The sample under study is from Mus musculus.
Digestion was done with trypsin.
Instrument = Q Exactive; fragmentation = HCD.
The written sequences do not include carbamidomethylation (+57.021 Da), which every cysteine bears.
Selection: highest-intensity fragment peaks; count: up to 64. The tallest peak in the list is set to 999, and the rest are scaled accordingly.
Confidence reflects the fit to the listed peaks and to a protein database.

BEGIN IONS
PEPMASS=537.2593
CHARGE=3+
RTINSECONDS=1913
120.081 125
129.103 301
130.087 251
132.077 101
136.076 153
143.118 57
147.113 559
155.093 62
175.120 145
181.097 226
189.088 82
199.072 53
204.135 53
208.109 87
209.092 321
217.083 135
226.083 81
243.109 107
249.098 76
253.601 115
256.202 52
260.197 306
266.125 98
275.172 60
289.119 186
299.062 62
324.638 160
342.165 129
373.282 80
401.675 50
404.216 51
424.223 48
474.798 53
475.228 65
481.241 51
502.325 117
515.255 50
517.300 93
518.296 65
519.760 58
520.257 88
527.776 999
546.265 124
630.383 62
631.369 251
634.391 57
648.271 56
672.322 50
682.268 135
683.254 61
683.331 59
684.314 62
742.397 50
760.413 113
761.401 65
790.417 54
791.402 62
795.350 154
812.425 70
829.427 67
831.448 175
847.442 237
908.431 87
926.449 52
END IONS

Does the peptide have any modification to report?
The answer is no.

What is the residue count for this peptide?
A total of 15 residues.

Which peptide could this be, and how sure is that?
HCHAAAATCILEAGK - 99%

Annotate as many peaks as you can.
- y1-H2O, 129.10
- y1-NH3, 130.09
- y1, 147.11
- y2, 204.14
- b4++, 253.60
- y3, 275.17
- b5++, 289.12
- b6++, 324.64
- b8-H2O++, 401.68
- y4, 404.22
- y5, 517.30
- y6, 630.38
- b6, 648.27
- y7, 790.42
Looks chimeric with: QPSEEEIIK [z=2] - y2 260.20, y3 373.28, y4 502.33, y5 631.37, y6 760.41, y7 847.44, b8 926.45